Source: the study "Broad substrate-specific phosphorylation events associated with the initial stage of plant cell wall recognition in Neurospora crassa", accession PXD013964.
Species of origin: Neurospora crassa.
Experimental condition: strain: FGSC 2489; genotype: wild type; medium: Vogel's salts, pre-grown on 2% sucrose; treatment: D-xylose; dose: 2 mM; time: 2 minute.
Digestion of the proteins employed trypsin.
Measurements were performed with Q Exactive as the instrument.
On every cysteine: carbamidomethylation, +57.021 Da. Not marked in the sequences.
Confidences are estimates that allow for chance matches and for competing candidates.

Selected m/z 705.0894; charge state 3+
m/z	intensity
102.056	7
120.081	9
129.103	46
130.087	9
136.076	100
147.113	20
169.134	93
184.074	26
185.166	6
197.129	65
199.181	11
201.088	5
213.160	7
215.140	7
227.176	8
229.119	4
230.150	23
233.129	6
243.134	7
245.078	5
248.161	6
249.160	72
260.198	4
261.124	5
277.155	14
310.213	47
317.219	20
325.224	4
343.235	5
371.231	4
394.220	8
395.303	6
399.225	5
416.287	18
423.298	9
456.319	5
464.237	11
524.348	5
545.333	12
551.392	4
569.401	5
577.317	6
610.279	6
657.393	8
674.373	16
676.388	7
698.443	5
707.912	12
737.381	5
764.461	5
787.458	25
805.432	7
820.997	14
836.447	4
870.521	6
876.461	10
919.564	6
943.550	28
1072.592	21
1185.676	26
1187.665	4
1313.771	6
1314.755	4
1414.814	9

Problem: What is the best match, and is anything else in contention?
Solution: YLPVLITKLEGVLEEVGLK
Posterior probability: 0.99

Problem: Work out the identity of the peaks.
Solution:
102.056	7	immonium E
120.081	9	?
129.103	46	y1-H2O+
130.087	9	y1-NH3+
136.076	100	immonium Y
147.113	20	y1+
169.134	93	internal PV-CO
184.074	26	?
185.166	6	internal VL-CO
197.129	65	internal PV
199.181	11	internal LI-CO
201.088	5	?
213.160	7	internal VL
215.140	7	internal IT
227.176	8	internal LI
229.119	4	internal EV
230.150	23	internal TK
233.129	6	?
243.134	7	internal LE
245.078	5	?
248.161	6	?
249.160	72	a2+
260.198	4	y2+
261.124	5	?
277.155	14	b2+
310.213	47	internal LPV
317.219	20	y3+
325.224	4	internal ITK-H2O
343.235	5	internal ITK
371.231	4	internal KLE
394.220	8	?
395.303	6	?
399.225	5	internal LEGV
416.287	18	y4+
423.298	9	internal LPVL
456.319	5	internal LITK
464.237	11	?
524.348	5	internal PVLIT
545.333	12	y5+
551.392	4	?
569.401	5	?
577.317	6	?
610.279	6	?
657.393	8	y12++
674.373	16	y6+
676.388	7	?
698.443	5	?
707.912	12	y13++
737.381	5	?
764.461	5	y14++
787.458	25	y7+
805.432	7	?
820.997	14	y15++
836.447	4	?
870.521	6	?
876.461	10	?
919.564	6	?
943.550	28	y9+
1072.592	21	y10+
1185.676	26	y11+
1187.665	4	?
1313.771	6	y12+
1314.755	4	?
1414.814	9	y13+